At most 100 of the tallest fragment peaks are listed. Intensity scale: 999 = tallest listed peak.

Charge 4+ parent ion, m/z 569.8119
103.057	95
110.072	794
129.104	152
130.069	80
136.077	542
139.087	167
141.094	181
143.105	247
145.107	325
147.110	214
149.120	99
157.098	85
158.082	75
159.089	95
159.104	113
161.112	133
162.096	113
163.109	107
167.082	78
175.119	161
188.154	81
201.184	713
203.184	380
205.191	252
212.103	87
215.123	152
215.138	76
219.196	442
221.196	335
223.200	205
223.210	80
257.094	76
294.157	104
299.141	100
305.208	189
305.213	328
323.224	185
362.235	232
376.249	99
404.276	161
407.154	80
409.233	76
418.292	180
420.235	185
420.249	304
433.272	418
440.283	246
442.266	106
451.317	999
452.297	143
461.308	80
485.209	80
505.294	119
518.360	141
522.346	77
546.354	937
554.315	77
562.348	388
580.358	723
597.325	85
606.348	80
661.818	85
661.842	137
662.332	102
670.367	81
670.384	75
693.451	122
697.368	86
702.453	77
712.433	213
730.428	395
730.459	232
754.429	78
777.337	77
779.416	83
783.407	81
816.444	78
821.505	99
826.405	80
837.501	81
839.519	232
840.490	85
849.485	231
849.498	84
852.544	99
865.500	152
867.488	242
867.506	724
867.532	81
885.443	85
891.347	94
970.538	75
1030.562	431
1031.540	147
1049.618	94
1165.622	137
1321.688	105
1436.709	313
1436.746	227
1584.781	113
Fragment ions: imm. H at 110.072, imm. Y at 136.077, tag ion at 305.213, b1 at 362.235, int. YEN at 407.154, b2 at 433.272, y1 at 451.317, a3 at 518.360, b3 at 546.354, y2-H2O at 562.348, y2 at 580.358, b8(2+) at 597.325, b9(2+) at 661.842, y3 at 693.451, b5-H2O at 712.433, b5 at 730.428, b6-H2O at 849.485, b6 at 867.506, b7 at 1030.562, b10 at 1436.709
Call: [iTRAQ8plex]-GALPSHYYENFLEK[iTRAQ8plex] (99%)
Error: +3.8 ppm | Share of listed intensity explained: 42% | Bonds covered: 12 of 13 | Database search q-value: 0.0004 | From protein: Signal transducing adaptor family member 2 (STAP2, A0ABI8AQS9) | Species: Felis catus

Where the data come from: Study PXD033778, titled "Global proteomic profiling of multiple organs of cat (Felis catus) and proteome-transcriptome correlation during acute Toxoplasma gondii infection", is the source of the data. The sample was prepared from Felis catus. Experimental condition: time: 7 days post-infection. Proteolysis: trypsin. For these measurements the instrument was TripleTOF 5600.